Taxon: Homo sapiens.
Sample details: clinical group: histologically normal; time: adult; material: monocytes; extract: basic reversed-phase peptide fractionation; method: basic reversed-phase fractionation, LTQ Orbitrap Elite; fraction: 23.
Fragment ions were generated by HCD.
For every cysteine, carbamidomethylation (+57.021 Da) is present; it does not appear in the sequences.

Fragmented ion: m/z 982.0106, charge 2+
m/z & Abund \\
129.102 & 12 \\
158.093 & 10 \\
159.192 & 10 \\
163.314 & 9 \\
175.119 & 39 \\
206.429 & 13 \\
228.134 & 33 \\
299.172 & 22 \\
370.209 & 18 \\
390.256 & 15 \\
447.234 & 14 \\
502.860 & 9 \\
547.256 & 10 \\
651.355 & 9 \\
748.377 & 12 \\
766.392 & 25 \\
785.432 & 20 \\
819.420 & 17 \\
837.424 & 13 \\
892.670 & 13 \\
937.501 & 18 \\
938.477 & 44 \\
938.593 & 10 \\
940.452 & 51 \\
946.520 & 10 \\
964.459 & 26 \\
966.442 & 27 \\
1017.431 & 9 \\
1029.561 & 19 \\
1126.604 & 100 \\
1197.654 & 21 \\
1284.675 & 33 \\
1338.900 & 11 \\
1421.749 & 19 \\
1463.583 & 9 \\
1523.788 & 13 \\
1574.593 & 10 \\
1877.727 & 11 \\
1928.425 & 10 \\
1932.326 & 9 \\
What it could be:
1) NLAAATHSAPPFPAAVGSQR - 0.99
Modified residues: none
Formula: C86H135N27O26
Monoisotopic mass: 1962.0072 Da
Error: -0.3 ppm
Share of listed intensity explained: 53%
From protein: PH and SEC7 domain-containing protein 4 (PSD4, Q8NDX1)
Location: 888-907
Species: Homo sapiens
Fragment assignments:
mz,ion
175.119,y1
447.234,y4
785.432,y8
1029.561,y10
1126.604,y11
1197.654,y12
1284.675,y13
1421.749,y14
228.134,b2
299.172,b3
370.209,b4
766.392,b8
837.424,b9
158.093,y1-17
748.377,b8-18
819.420,b9-18